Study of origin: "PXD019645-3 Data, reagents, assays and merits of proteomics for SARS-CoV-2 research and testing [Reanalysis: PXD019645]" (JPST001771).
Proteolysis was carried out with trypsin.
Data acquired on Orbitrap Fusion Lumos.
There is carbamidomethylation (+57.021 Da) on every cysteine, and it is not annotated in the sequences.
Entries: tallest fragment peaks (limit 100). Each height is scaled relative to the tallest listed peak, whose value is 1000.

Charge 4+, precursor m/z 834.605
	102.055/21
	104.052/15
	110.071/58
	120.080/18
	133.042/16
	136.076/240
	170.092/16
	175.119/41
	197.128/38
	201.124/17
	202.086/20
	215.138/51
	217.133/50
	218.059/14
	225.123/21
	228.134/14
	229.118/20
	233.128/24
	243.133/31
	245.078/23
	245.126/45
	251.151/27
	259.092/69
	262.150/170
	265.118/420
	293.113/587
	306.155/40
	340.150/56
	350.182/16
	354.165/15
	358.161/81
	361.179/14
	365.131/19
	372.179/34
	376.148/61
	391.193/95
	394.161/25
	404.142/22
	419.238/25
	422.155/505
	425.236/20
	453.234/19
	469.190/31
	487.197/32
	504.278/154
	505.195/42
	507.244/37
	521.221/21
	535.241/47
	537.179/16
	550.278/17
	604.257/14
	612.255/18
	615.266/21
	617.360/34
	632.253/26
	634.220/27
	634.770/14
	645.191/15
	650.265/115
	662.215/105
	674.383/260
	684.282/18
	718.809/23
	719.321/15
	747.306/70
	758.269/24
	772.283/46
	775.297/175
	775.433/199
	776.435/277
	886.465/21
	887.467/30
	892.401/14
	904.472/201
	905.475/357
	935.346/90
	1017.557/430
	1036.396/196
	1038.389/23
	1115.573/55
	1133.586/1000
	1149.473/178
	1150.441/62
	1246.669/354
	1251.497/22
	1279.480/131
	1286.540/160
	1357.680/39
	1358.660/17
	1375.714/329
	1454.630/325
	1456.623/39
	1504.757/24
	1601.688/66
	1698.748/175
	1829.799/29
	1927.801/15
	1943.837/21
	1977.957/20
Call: CGFCHIPYDELNMPFPAHLTYCYNCR
Probability correct: 0.99
Share of listed intensity explained: 29% | Cleavages seen: 18 of 25 | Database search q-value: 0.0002 | Neutral mass: 3334.391 Da | Order not fixed by the main ion series: C1-G2, C4-H5, P7-D9, P16-A17, Y23-C25
Peaks accounted for: 102.055 [imm(E)], 104.052 [imm(M)], 110.071 [imm(H)], 120.080 [imm(F)], 133.042 [a1+], 136.076 [imm(Y)], 175.119 [y1+], 218.059 [b2+], 306.155 [int(PAH)], 340.150 [int(DEL-H2O)], 358.161 [int(DEL)], 365.131 [b3+], 376.148 [int(PYD)], 419.238 [int(PAHL)], 505.195 [int(PYDE)], 521.221 [int(YDEL)], 550.278 [int(PFPAH)], 612.255 [y4+], 634.220 [a5+], 634.770 [y9-H2O++], 662.215 [b5+], 718.809 [y11-H2O++], 747.306 [a6+], 772.283 [y5+], 775.297 [b6+], 935.346 [y6+], 1036.396 [y7+], 1149.473 [y8+], 1150.441 [b9+], 1251.497 [a10+], 1279.480 [b10+], 1286.540 [y9+], 1454.630 [y11+], 1601.688 [y12+], 1698.748 [y13+], 1829.799 [y14+], 1943.837 [y15+]